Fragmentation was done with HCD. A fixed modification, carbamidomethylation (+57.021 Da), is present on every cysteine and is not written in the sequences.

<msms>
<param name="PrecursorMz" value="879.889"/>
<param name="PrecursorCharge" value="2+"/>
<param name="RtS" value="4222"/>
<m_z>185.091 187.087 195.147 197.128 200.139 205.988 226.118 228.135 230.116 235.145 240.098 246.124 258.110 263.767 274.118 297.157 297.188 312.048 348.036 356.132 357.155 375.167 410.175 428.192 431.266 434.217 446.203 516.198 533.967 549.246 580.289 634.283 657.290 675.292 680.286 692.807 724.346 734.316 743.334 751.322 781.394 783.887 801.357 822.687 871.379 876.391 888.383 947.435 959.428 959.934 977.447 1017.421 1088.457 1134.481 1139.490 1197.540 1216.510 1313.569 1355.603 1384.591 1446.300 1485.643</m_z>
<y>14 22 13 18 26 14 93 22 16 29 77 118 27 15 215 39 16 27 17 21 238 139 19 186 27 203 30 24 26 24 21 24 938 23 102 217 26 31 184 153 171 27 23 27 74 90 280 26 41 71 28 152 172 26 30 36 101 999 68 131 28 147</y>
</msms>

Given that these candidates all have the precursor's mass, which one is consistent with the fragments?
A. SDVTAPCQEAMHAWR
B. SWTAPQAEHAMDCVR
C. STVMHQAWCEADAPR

(B)
Matched b and y ions: 0 for A, 18 for B and 0 for C.

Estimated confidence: 0.99
Ion assignments: y3 +CVR at 434.217, y4 +D at 549.246, y5 +M at 680.286, y6 +A at 751.322, y7 +H at 888.383, y8 +E at 1017.421, y9 +A at 1088.457, y10 +Q at 1216.510, y11 +P at 1313.569, y11++ at 657.290, y12 +A at 1384.591, y12++ at 692.807, y13 +T at 1485.643, y13++ at 743.334, b2 +SW at 274.118, b3 +T at 375.167, b4 +A at 446.203, b8 at 871.379, y13-H2O++ at 734.316, b3-H2O at 357.155, b4-H2O at 428.192, b7-H2O at 724.346, a2 at 246.124, int. PQ at 226.118, int. APQ at 297.157